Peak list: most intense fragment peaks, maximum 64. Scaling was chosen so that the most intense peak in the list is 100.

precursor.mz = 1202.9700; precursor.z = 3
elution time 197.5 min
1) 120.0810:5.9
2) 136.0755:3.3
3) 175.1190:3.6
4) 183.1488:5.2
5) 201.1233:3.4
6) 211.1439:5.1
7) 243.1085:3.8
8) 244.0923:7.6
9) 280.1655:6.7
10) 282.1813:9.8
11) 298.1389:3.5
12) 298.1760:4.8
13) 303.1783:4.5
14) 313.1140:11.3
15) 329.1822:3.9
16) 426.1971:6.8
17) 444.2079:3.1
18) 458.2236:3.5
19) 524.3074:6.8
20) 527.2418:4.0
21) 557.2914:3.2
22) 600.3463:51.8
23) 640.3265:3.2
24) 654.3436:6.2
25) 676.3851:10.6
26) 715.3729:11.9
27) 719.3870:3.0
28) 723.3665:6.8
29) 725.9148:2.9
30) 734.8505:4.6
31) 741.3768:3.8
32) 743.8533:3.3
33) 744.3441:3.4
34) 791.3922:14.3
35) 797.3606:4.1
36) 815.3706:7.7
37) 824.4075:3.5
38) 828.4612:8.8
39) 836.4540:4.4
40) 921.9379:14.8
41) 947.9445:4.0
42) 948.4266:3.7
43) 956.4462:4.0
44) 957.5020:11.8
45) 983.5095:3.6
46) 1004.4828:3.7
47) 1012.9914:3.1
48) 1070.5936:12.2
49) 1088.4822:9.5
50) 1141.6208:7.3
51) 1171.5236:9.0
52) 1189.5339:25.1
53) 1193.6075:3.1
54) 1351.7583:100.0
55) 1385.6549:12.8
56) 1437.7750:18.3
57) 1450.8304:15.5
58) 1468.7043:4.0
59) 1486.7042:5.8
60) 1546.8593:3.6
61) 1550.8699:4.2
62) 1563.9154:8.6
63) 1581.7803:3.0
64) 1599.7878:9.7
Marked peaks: y1 +R at 175.1190; y2 +Q at 303.1783; y5 +PTV at 600.3463; y6 +D at 715.3729; y7 +I at 828.4612; y8 +E at 957.5020; y9 +L at 1070.5936; y10 +A at 1141.6208; y12 +PL at 1351.7583; y12++ at 676.3851; y13 +V at 1450.8304; y13++ at 725.9148; y14 +L at 1563.9154; b9 at 815.3706; b11 +C[Carbamidomethyl]I at 1088.4822; b12 +T at 1189.5339; b14 +PV at 1385.6549; b15 +T at 1486.7042; b16 +I at 1599.7878; b9-H2O at 797.3606; b12-H2O at 1171.5236; b15-H2O at 1468.7043; b16-H2O at 1581.7803; int PL-CO at 183.1488; int VT at 201.1233; int PL at 211.1439; int NE at 244.0923; int TPV-H2O at 280.1655; int PLA at 282.1813; int TPV at 298.1760; int TIN at 329.1822; int INES at 444.2079; int TINE at 458.2236; int PLALE at 524.3074; int PVTINE at 654.3436
Peptide matches:
1. LGATC[Carbamidomethyl]GPSAC[Carbamidomethyl]ITPVTINESLLVPLALEIDPTVQR isolated at M+1, probability 90%
Modifications: carbamidomethylation on C5 and carbamidomethylation on C10 | Theoretical neutral mass: 3604.8845 Da | Backbone bonds with an ion: 17 of 33 | From protein: Keratin, type II cuticular Hb2 (KRT82, Q9NSB4) | Position in protein: 82-115 | Protein's organism: Homo sapiens | Observed mass: 3605.888 Da (M+1 peak)

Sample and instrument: Taxon: Homo sapiens. Proteolytic enzyme: trypsin. Method used for fragmentation: HCD.